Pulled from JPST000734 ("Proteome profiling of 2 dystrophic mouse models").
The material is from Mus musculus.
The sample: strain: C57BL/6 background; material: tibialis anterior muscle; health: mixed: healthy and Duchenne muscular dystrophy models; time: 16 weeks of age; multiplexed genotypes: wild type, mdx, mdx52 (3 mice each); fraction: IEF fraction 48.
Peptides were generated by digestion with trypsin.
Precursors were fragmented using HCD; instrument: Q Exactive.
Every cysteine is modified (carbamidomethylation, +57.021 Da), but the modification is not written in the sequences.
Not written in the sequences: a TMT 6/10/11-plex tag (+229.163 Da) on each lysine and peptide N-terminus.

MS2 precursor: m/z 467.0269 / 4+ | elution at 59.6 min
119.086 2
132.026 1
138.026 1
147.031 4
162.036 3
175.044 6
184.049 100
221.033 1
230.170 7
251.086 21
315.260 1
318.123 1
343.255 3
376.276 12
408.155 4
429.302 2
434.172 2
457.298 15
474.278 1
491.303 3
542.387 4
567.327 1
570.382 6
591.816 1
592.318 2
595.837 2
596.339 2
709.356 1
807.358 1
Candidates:
1. LNIIIVAEGAIDK + a calcium ion in place of two protons (+37.947 Da) (site open) [highly likely, 90%]
Protein's organism: Mus musculus
Observed mass: 1864.078 Da
Assignments:
cleaved tag	230.170
a1	315.260
b1	343.255
y1	376.276
a2	429.302
b2	457.298
y2-NH3	474.278
y2	491.303
a3	542.387
b3	570.382
y9++	591.816
y9++ 13C	592.318